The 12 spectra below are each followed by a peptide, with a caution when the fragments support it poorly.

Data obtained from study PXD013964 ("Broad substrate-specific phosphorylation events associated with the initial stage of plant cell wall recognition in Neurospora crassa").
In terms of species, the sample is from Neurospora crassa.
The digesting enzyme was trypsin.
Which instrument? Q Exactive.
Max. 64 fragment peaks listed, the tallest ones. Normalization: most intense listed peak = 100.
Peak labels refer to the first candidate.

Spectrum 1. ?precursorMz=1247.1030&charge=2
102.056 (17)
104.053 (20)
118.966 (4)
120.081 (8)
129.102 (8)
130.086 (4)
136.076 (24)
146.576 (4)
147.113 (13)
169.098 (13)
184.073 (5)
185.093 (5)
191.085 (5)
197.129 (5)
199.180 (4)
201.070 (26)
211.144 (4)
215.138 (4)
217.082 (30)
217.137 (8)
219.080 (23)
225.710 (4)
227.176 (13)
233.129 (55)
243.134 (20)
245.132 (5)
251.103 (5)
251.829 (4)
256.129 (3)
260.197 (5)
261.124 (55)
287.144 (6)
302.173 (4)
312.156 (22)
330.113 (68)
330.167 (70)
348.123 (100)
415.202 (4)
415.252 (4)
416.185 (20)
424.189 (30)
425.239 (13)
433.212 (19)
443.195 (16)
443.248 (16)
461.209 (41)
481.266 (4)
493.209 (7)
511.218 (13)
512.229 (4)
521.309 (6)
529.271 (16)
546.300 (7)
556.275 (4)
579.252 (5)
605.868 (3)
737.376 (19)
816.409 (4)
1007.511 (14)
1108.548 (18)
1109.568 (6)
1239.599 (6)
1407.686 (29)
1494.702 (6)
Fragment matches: imm. E = 102.056, imm. M = 104.053, imm. F = 120.081, y1-H2O = 129.102, y1-NH3 = 130.086, imm. Y = 136.076, y1 = 147.113, internal PA = 169.098, internal SP = 185.093, a2 = 191.085, internal LL-CO = 199.180, b2-H2O = 201.070, internal LP = 211.144, internal EL-CO = 215.138, internal SE = 217.082, b2 = 219.080, internal LL = 227.176, internal PY-CO = 233.129, internal EL = 243.134, internal YS = 251.103, internal SPA = 256.129, y2 = 260.197, internal PY = 261.124, internal SEL-H2O = 312.156, b3-H2O = 330.113, internal SEL = 330.167, b3 = 348.123, internal PYY = 424.189, a4 = 433.212, b4-H2O = 443.195, internal SELL = 443.248, b4 = 461.209, internal PYYS = 511.218, y4 = 521.309, b5-H2O = 556.275, y6 = 737.376, b7-H2O = 816.409, y10 = 1007.511, y11 = 1108.548, y12 = 1239.599, y14 = 1407.686, y15 = 1494.702
Top candidate: MSELLPYYSPAMTGGGVSENFLK isolated at M+2 (near certain)
Elemental formula: C112H171N25O35S2
Protein: Signal recognition particle sec65 subunit (NCU03485, Q1K4M2)
Species: Neurospora crassa
Observed mass: 2492.191 Da (M+2 peak)

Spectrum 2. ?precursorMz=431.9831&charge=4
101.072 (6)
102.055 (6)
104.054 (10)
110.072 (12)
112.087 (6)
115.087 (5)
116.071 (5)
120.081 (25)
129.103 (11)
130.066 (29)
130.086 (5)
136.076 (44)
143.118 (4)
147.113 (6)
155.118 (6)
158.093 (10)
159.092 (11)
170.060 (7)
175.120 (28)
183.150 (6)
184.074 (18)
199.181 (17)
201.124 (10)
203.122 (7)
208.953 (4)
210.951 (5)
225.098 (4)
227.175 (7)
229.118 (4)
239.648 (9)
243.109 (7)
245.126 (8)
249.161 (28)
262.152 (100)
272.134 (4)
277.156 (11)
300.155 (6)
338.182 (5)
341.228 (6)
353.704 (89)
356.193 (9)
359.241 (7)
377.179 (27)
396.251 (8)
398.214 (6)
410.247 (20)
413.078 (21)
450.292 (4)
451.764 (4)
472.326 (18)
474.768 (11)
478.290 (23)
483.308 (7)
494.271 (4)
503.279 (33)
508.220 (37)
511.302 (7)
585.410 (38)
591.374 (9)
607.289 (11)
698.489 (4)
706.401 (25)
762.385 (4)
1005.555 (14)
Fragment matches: imm. E = 102.055, imm. M = 104.054, imm. H = 110.072, imm. R-NH3 = 112.087, y1-NH3 = 158.093, y1 = 175.120, internal LD-CO = 201.124, internal LD = 229.118, b4 2+ = 239.648, y2-NH3 = 245.126, y2 = 262.152, internal LEG = 300.155, b3 = 341.228, b6 2+ = 353.704, y3 = 377.179, b7 2+ = 410.247, a4 = 450.292, b8 2+ = 474.768, b4 = 478.290, b9-H2O 2+ = 494.271, b9 2+ = 503.279, y4 = 508.220, b5 = 591.374, y5 = 607.289, b6 = 706.401, b9 = 1005.555
Top candidate: RLAHLDLEGLVMDSR (near certain)
Elemental formula: C73H125N23O23S
Protein: Argininosuccinate synthase (arg-1, V5IPG7)
Species: Neurospora crassa
Observed mass: 1723.903 Da

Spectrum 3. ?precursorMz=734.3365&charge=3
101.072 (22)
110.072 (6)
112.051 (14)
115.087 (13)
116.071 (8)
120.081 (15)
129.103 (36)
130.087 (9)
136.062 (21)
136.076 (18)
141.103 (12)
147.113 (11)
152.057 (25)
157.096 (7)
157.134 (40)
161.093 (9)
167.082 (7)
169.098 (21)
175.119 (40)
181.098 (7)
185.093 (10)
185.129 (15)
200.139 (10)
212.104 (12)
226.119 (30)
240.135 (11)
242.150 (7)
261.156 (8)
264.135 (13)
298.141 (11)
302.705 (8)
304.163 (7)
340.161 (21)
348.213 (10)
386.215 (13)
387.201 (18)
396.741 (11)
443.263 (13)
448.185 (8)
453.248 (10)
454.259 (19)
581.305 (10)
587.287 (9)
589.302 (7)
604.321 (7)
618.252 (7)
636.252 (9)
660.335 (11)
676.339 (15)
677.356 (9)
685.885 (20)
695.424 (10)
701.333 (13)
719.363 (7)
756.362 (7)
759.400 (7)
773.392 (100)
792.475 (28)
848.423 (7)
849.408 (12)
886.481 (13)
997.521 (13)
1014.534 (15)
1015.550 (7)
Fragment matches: imm. Q = 101.072, imm. Y = 136.076, y1 = 175.119, internal PQN = 340.161, y7 2+ = 387.201, b5-H2O = 448.185, internal PQNI = 453.248, internal PQNIQ = 581.305, y5 = 589.302, y6 = 676.339, y7-NH3 = 756.362, y7 = 773.392, y8 = 886.481, y9-NH3 = 997.521, y9 = 1014.534
Top candidate: ASGSYST[Phospho]PQNIQIPSQQASR isolated at M+1 (long shot) or ASGS[Phospho]YSTPQNIQIPSQQASR isolated at M+1 (long shot) or ASGSYS[Phospho]TPQNIQIPSQQASR isolated at M+1 (long shot) or AS[Phospho]GSYSTPQNIQIPSQQASR isolated at M+1 (long shot)
These differ only in where the modification sits.
Observed mass: 2199.988 Da (M+1 peak)

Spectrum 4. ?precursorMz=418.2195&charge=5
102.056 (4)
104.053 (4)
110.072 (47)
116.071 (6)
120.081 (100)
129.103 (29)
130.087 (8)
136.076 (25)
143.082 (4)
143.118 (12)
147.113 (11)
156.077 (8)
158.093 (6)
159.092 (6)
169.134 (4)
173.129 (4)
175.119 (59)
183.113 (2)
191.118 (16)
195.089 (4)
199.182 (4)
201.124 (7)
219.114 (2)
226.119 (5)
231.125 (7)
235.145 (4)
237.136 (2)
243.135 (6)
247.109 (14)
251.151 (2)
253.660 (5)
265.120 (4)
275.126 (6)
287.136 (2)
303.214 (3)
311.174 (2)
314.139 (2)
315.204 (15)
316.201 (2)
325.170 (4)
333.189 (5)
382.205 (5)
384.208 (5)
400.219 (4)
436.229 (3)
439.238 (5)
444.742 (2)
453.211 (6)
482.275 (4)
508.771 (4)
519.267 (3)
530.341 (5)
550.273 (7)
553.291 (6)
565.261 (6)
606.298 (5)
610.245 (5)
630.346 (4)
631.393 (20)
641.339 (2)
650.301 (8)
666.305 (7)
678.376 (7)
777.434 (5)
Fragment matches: imm. E = 102.056, imm. H = 110.072, imm. F = 120.081, y1-NH3 = 158.093, y1 = 175.119, a2 = 191.118, b2 = 219.114, internal HI = 251.151, y2 = 303.214, y5 2+ = 316.201, y4 = 530.341, y5 = 631.393
Top candidate: AFDKHFNETNHITNLKR isolated at M+2 (toss-up)
Observed mass: 2086.061 Da (M+2 peak)

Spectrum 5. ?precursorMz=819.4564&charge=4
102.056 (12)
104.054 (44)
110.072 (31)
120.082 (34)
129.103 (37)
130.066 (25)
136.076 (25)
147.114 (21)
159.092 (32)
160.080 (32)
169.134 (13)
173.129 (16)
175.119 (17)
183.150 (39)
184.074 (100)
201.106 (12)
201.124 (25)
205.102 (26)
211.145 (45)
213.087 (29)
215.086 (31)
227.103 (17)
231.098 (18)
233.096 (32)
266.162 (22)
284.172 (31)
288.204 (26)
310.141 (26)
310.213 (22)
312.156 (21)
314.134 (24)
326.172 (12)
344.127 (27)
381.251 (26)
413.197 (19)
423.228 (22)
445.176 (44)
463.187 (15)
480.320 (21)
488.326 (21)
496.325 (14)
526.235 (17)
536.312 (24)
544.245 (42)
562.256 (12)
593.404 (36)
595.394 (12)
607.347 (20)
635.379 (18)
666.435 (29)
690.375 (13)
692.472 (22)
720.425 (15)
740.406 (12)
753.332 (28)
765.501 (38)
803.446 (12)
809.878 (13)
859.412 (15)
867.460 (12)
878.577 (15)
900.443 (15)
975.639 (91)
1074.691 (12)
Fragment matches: imm. E = 102.056, imm. M = 104.054, imm. H = 110.072, y1-H2O = 129.103, y1 = 147.114, imm. W = 159.092, a2 = 205.102, b2-H2O = 215.086, b2 = 233.096, y2-H2O = 266.162, y2 = 284.172, internal PPD = 310.141, internal VPL = 310.213, internal PDL = 326.172, b3-H2O = 344.127, internal PLVA = 381.251, internal PPDL = 423.228, b4-H2O = 445.176, b4 = 463.187, internal PLVAV = 480.320, y9 2+ = 488.326, y4 = 496.325, internal PPDLL = 536.312, b5-H2O = 544.245, b5 = 562.256, internal PLVAVL = 593.404, y5 = 595.394, internal PPDLLA = 607.347, y6 = 666.435, y7 = 765.501, y8 = 878.577, y9 = 975.639
Top candidate: MTETVMPPDLLALM[Oxidation]KPEWVVPLVAVLVHK isolated at M+2 (likely) or MTETVM[Oxidation]PPDLLALMKPEWVVPLVAVLVHK isolated at M+2 (long shot)
These differ only in where the modification sits.
Protein: Peroxisomal hydratase-dehydrogenase-epimerase (fox-2, Q01373)
Species: Neurospora crassa
Observed mass: 3273.796 Da (M+2 peak)

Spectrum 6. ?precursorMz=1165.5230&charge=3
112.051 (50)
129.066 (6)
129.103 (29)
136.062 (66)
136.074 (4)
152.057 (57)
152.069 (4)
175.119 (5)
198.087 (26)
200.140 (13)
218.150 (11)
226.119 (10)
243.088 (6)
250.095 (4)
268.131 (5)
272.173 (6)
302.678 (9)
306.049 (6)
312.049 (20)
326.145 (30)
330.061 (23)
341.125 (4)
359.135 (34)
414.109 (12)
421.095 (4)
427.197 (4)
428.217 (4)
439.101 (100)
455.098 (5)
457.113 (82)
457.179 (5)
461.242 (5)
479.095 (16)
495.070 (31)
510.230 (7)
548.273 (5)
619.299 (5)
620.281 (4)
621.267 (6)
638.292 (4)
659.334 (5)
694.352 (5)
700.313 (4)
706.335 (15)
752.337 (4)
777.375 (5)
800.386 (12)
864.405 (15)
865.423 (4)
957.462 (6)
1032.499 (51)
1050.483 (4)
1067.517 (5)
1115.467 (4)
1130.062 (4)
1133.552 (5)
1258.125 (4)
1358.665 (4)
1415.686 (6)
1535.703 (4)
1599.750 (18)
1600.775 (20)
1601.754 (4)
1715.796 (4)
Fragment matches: b2 = 129.066, y1-H2O = 129.103, y2-H2O = 200.140, y2 = 218.150, b4-H3PO4 = 326.145, internal PSQN = 427.197, internal KDPS = 428.217, y4 = 461.242, b6-H3PO4 = 510.230, y5 = 548.273, y6 = 619.299, b7-H3PO4 = 638.292, y7 = 706.335, b8-H3PO4 = 752.337, y8 = 777.375, y17 2+ = 800.386, y9 = 864.405, y20 2+ = 957.462, y11 = 1032.499, y12 = 1133.552, y14 = 1358.665, y15 = 1415.686, y17 = 1599.750
Top candidate: GANT[Phospho]PSQNGAAADSASVAKDPSGPQTPASASASNEAK isolated at M+2 (likely) or GANTPS[Phospho]QNGAAADSASVAKDPSGPQTPASASASNEAK isolated at M+2 (long shot) or GANTPSQNGAAADS[Phospho]ASVAKDPSGPQTPASASASNEAK isolated at M+2 (long shot)
These differ only in where the modification sits.
Protein: Inclusion body clearance protein iml2 (iml2, Q7SA06)
Species: Neurospora crassa
Observed mass: 3493.547 Da (M+2 peak)

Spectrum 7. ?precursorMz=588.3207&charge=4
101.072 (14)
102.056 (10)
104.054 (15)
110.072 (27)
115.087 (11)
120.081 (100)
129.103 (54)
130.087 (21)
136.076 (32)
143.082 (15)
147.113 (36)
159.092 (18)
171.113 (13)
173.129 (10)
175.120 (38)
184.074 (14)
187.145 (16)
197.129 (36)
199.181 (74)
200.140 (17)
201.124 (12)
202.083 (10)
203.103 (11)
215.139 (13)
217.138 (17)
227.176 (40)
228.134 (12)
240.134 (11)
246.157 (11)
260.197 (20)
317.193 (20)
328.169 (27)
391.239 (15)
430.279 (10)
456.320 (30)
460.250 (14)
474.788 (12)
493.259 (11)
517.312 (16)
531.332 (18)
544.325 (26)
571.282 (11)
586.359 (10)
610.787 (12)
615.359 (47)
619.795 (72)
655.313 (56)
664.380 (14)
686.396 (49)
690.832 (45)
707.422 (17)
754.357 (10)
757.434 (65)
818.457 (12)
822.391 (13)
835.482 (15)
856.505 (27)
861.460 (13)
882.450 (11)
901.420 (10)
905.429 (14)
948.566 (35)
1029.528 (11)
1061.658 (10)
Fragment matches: imm. E = 102.056, imm. H = 110.072, imm. Y = 136.076, y1 = 175.120, y2 = 246.157, y3 = 317.193, y4 = 430.279, y5 = 544.325, b11-H2O 2+ = 610.787, y6 = 615.359, b11 2+ = 619.795, b12 2+ = 655.313, y7 = 686.396, b13 2+ = 690.832, y8 = 757.434, b7 = 822.391, y9 = 856.505, b8-H2O = 905.429
Top candidate: YEVHHGVTISDAAIVAAANLAAR isolated at M+1 (very likely)
Elemental formula: C103H165N31O32
Protein: Heat shock protein hsp98 (hsp98, P31540)
Species: Neurospora crassa
Observed mass: 2349.254 Da (M+1 peak)

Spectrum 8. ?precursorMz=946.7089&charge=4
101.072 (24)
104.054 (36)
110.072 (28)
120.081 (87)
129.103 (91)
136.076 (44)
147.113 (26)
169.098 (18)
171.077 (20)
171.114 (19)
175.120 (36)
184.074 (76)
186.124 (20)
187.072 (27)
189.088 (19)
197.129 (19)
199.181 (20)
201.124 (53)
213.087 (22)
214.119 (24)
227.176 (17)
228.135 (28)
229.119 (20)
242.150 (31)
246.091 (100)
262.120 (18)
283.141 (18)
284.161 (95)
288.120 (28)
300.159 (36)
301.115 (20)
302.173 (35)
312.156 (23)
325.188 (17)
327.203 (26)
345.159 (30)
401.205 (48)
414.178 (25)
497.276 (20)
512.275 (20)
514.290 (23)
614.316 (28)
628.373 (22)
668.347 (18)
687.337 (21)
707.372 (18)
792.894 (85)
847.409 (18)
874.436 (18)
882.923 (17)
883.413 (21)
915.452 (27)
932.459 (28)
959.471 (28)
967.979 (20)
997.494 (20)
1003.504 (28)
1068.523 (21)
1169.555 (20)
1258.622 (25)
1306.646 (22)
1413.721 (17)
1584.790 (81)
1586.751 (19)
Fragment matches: imm. Q = 101.072, imm. H = 110.072, imm. F = 120.081, y1-H2O = 129.103, imm. Y = 136.076, y1 = 147.113, a2 = 201.124, b2 = 229.119, internal VAA = 242.150, internal ASE = 288.120, internal GEN = 301.115, b5 = 614.316, y15 2+ = 847.409, y16 2+ = 882.923, b8 = 915.452, y17 2+ = 932.459, y18-NH3 2+ = 959.471, y18 2+ = 967.979, y8 = 997.494, y19 2+ = 1003.504, y9 = 1068.523, y11 = 1306.646
Top candidate: DIKQESDVGENFQSTVAAVASTAQHTASETYEQLK isolated at M+1 (likely) or DIKQESDVGEN[Deamidated]FQSTVAAVASTAQHTASETYEQLK (long shot)
Either deamidation, or the instrument picked a heavier isotope.
Protein: MSP domain-containing protein (NCU08956, Q1K6L0)
Species: Neurospora crassa
Observed mass: 3782.806 Da (M+1 peak)

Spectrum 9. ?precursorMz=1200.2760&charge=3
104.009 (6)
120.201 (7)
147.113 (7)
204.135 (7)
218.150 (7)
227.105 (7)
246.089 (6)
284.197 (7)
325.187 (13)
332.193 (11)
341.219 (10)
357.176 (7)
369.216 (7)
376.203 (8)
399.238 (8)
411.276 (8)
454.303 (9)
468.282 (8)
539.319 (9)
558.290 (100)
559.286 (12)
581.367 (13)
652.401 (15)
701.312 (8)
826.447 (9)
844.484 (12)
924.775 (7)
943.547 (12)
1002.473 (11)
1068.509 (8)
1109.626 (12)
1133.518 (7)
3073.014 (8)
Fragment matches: y1 = 147.113, y2 = 218.150, internal PE = 227.105, a3 = 284.197, y3 = 332.193, a4 = 341.219, internal IEN = 357.176, b4 = 369.216, internal PTGIV = 468.282, internal PTGIVA = 539.319, y5 = 558.290, b6 = 581.367, b7 = 652.401, y9 = 1002.473, b12 = 1109.626, y10 = 1133.518
Top candidate: IPTGIVAPFGGVIENNADETLEILMTDLDPENAK isolated at M+2 (likely) or IPTGIVAPFGGVIEN[Deamidated]NADETLEILMTDLDPENAK isolated at M+1 (long shot) or IPTGIVAPFGGVIENN[Deamidated]ADETLEILMTDLDPENAK isolated at M+1 (long shot)
Either deamidation, or the instrument picked a heavier isotope.
Protein: adenosylmethionine decarboxylase (spe-2, Q1K889)
Species: Neurospora crassa
Observed mass: 3597.806 Da (M+2 peak)

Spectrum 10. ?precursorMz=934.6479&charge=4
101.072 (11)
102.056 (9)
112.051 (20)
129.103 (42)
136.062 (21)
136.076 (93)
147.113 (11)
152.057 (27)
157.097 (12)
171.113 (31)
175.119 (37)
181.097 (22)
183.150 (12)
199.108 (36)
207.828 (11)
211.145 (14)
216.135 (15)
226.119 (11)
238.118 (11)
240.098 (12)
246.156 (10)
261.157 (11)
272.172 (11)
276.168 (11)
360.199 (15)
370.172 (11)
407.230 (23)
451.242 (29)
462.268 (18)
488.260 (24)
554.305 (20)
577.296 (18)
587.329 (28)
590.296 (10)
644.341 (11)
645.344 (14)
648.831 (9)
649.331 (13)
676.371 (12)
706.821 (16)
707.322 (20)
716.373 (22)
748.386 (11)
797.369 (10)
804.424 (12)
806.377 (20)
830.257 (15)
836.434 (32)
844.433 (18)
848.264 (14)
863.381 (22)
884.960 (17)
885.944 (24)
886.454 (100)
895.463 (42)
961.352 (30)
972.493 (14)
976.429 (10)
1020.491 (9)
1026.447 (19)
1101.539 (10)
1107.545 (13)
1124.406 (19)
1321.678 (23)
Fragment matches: imm. Q = 101.072, imm. E = 102.056, imm. Y = 136.076, y1 = 175.119, y2 = 246.156, y3 = 360.199, y4 = 488.260, y5 = 587.329, y6 = 716.373, b7-H2O = 830.257, y7 = 844.433, b7 = 848.264, b8-H3PO4 = 863.381, b8 = 961.352, y8 = 972.493, y17 2+ = 976.429, b9-H3PO4 = 1026.447, y9 = 1101.539, b9 = 1124.406
Top candidate: ART[Phospho]NS[Phospho]SAIYPTGSSMVN[Deamidated]GHGNNQQEQQEVQNAR isolated at M+1 (toss-up) or ART[Phospho]NS[Phospho]SAIYPTGSSMVNGHGNN[Deamidated]QQEQQEVQNAR isolated at M+1 (long shot) or ART[Phospho]NS[Phospho]SAIYPTGSSMVNGHGN[Deamidated]NQQEQQEVQNAR isolated at M+1 (long shot)
Observed mass: 3734.562 Da (M+1 peak)

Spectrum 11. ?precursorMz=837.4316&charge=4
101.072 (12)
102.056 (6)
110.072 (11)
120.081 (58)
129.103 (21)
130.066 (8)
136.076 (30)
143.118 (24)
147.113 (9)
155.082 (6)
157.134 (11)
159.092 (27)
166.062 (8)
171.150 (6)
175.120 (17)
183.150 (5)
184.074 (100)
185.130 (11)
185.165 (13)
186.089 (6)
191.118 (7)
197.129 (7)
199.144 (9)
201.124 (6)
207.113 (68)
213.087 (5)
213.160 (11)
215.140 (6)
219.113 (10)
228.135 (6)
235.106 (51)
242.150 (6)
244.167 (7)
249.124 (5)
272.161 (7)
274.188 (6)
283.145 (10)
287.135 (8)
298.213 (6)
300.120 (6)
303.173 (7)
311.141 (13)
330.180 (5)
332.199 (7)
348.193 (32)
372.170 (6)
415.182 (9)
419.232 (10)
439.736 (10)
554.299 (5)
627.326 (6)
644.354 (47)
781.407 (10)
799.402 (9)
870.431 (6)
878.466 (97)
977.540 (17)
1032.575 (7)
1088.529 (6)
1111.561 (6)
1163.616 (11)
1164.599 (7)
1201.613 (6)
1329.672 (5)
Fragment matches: imm. Q = 101.072, imm. E = 102.056, imm. H = 110.072, imm. F = 120.081, internal LA-CO = 157.134, imm. W = 159.092, y1 = 175.120, internal LA = 185.130, internal GQ = 186.089, internal AF-CO = 191.118, internal PV = 197.129, a2 = 207.113, internal AF = 219.113, b2 = 235.106, internal LQ = 242.150, internal FT = 249.124, y2 = 274.188, internal TGQ = 287.135, b3-H2O = 330.180, internal FLA = 332.199, b3 = 348.193, internal GQW = 372.170, b4 = 419.232, y7 2+ = 439.736, y5-NH3 = 627.326, y5 = 644.354, y6 = 781.407, y7 = 878.466, y8 = 977.540, y9 = 1163.616
Top candidate: SFLAFASTRPVEELQAFTGQWVPHPSWVR isolated at M+3 (toss-up) or SFLAFASTRPVEELQAFTGQ[Deamidated]WVPHPSWVR isolated at M+2 (long shot)
Either deamidation, or the instrument picked a heavier isotope.
Protein: Lipase/esterase (NCU07059, Q7S5V8)
Species: Neurospora crassa
Observed mass: 3345.697 Da (M+3 peak)

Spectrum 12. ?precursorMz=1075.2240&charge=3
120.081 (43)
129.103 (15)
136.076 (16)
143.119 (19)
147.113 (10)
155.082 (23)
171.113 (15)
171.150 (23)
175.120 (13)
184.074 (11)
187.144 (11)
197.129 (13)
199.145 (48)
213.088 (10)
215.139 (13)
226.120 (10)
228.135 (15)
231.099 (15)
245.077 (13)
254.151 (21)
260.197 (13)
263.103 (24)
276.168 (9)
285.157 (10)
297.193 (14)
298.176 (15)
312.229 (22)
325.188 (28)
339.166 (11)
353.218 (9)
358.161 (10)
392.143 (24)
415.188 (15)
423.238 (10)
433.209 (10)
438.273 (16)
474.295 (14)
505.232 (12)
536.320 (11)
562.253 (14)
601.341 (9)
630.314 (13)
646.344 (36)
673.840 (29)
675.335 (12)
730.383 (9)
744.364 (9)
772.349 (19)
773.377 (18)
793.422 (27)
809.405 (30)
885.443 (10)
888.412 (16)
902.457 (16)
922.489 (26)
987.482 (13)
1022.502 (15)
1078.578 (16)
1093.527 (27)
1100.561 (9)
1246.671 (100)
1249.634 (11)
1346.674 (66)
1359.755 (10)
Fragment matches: imm. F = 120.081, imm. Y = 136.076, a2 = 171.150, y1 = 175.120, b2 = 199.145, internal GVA = 228.135, internal PGV = 254.151, y2 = 276.168, internal VAN = 285.157, b3 = 312.229, internal PGVA = 325.188, y3 = 423.238, y4 = 536.320, y12 2+ = 673.840, y13 2+ = 730.383, y6 = 793.422, y8 = 1022.502, y9 = 1093.527, y11 = 1249.634, y12 = 1346.674
Top candidate: VVLYDGTLQSLETITELPGVANDQELFTR isolated at M+2 (very likely) or VVLYDGTLQ[Deamidated]SLETITELPGVANDQELFTR isolated at M+1 (long shot)
Either deamidation, or the instrument picked a heavier isotope.
Elemental formula: C143H229N35O49
Protein: Signal recognition particle subunit SRP68 (NCU10927, A7UWE1)
Species: Neurospora crassa
Observed mass: 3222.650 Da (M+2 peak)